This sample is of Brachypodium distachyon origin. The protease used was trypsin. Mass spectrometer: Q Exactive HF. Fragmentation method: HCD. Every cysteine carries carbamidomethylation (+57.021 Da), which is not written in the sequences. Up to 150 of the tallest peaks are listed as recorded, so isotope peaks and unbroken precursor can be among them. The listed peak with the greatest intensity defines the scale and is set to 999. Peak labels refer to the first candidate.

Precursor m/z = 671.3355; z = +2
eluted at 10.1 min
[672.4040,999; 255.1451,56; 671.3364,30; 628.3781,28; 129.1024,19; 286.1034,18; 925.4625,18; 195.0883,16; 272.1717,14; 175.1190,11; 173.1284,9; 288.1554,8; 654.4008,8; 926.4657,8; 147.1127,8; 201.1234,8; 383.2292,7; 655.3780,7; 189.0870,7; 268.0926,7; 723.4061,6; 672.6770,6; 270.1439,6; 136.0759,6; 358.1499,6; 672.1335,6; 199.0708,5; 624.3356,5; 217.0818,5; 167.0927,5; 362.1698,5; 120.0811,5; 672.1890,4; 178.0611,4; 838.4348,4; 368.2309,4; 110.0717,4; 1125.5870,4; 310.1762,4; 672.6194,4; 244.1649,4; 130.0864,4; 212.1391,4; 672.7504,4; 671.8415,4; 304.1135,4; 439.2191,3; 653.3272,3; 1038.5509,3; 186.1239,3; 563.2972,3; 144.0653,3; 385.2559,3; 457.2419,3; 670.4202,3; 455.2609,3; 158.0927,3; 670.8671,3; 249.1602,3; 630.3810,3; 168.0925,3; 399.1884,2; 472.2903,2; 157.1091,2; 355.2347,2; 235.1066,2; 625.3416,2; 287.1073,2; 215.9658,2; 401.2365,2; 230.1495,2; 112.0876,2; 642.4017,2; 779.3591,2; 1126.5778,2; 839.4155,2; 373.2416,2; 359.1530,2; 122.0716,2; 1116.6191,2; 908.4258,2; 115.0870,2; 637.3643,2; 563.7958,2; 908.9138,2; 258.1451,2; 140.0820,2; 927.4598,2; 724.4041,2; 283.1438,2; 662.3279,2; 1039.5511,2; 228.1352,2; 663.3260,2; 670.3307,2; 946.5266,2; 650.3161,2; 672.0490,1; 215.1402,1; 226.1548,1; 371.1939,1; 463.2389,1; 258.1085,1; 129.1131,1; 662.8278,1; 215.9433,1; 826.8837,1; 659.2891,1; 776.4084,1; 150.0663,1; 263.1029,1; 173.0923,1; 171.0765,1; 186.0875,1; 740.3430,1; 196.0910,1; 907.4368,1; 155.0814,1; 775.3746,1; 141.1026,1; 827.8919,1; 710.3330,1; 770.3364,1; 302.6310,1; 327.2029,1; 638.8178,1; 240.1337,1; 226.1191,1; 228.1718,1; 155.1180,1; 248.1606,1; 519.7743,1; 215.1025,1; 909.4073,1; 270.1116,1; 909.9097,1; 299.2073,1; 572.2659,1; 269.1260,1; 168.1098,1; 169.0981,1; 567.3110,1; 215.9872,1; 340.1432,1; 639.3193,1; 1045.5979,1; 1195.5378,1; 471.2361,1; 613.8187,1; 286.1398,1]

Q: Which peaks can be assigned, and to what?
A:
y1-H2O: 129.1024
y1-NH3: 130.0864
Imm-Y: 136.0759
y1: 147.1127
a2: 189.0870
b2-H2O: 199.0708
b2: 217.0818
y2-H2O: 258.1451
SIS-H2O internal: 270.1439
b3-H2O: 286.1034
b3-H2O 13C: 287.1073
SIS internal: 288.1554
b3: 304.1135
b4-H2O: 399.1884
y3: 439.2191
y8^2+: 463.2389
y9^2+: 519.7743
y10^2+: 563.2972
y10^2+ 13C: 563.7958
y4: 567.3110
y11^2+: 613.8187
y5: 624.3356
y5 13C: 625.3416
p-H2O^2+: 662.3279
p-H2O^2+ 13C: 662.8278
p-H2O^2+ 13C2: 663.3260
p^2+: 671.3364
p^2+ 13C: 671.8415
y6: 723.4061
y6 13C: 724.4041
y7: 838.4348
y8-NH3: 908.4258
y8: 925.4625
y8 13C: 926.4657
y9: 1038.5509
y9 13C: 1039.5511
y10: 1125.5870
b11: 1195.5378

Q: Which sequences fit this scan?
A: DTSISDVGKYEK (confidence 99%)